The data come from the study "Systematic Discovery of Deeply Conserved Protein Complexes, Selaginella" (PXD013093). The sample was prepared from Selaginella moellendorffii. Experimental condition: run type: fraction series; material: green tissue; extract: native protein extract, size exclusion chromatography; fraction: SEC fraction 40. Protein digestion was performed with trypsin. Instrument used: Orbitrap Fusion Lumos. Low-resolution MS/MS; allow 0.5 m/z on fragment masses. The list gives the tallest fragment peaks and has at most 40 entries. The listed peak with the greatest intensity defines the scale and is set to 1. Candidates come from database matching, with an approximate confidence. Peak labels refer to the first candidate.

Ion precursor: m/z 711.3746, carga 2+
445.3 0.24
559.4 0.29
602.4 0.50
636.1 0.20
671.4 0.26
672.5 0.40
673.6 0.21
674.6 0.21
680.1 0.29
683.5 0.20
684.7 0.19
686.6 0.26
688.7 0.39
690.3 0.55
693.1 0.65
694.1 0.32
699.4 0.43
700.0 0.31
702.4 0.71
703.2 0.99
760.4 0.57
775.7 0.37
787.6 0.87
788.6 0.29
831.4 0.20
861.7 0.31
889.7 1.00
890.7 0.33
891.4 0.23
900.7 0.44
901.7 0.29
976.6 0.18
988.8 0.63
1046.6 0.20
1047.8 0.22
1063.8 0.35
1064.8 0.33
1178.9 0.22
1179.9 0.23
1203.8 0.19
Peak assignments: 688.7 (y6); 775.7 (y7); 889.7 (y8); 988.8 (y9); 1203.8 (y12); 702.4 (precursor-H2O++); 890.7 (y8 M+1)
Proposed peptide: FASGAVNSETLLGR
How sure: very likely, 90%
Other candidates: none found
Modifications: none | Chemical formula: C61H100N18O21 | Mass error: +2.5 ppm | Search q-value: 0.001 | Residues the ladder does not order: F1-A2, S3-A5, E9-R14